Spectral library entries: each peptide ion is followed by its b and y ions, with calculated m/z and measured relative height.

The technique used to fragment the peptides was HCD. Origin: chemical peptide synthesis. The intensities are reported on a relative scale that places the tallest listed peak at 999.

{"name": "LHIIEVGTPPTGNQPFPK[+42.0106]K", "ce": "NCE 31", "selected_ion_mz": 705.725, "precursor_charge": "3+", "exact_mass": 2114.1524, "peaks": [[1252.668, 80, "y11"], [1155.616, 240, "y10"], [1058.563, 80, "y9"], [957.515, 90, "y8"], [900.494, 10, "y7"], [863.499, 250, "b8"], [762.451, 120, "b7"], [705.872, 80, "y13++"], [705.429, 190, "b6"], [658.392, 340, "y5"], [626.838, 999, "y11++"], [606.361, 180, "b5"], [578.311, 90, "y10++"], [561.340, 50, "y4"], [477.318, 100, "b4"], [414.271, 529, "y3"], [364.234, 250, "b3"], [353.218, 10, "b6++"], [317.218, 70, "y2"], [251.150, 300, "b2"], [147.113, 90, "y1"]]}

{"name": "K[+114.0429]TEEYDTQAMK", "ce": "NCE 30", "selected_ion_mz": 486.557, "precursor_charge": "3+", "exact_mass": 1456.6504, "peaks": [[985.430, 120, "y8"], [880.368, 180, "b6"], [856.387, 290, "y7"], [765.341, 200, "b5"], [693.324, 999, "y6"], [602.278, 909, "b4"], [578.297, 779, "y5"], [491.212, 50, "b7++"], [477.249, 300, "y4"], [473.235, 420, "b3"], [428.697, 40, "y7++"], [349.190, 370, "y3"], [344.193, 140, "b2"], [289.652, 60, "y5++"], [278.153, 220, "y2"], [147.113, 420, "y1"]]}

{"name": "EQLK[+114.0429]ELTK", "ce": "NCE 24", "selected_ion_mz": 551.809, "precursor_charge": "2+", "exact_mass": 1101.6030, "peaks": [[956.505, 80, "b7"], [855.457, 70, "b6"], [845.509, 999, "y6"], [732.425, 839, "y5"], [490.287, 589, "y4"], [423.258, 300, "y6++"], [371.193, 110, "b3"], [361.245, 220, "y3"], [258.108, 410, "b2"], [248.160, 380, "y2"], [147.113, 370, "y1"]]}

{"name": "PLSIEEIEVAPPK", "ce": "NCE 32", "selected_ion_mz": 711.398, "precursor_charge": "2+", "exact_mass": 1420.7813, "peaks": [[1324.736, 50, "y12"], [1211.652, 390, "y11"], [1124.620, 110, "y10"], [1081.578, 30, "b10"], [1011.536, 260, "y9"], [1010.540, 30, "b9"], [911.472, 30, "b8"], [882.493, 130, "y8"], [753.451, 30, "y7"], [669.345, 100, "b6"], [412.255, 150, "y4"], [411.260, 30, "b4"], [341.218, 999, "y3"], [298.176, 260, "b3"], [244.166, 150, "y2"], [211.144, 280, "b2"], [147.113, 80, "y1"]]}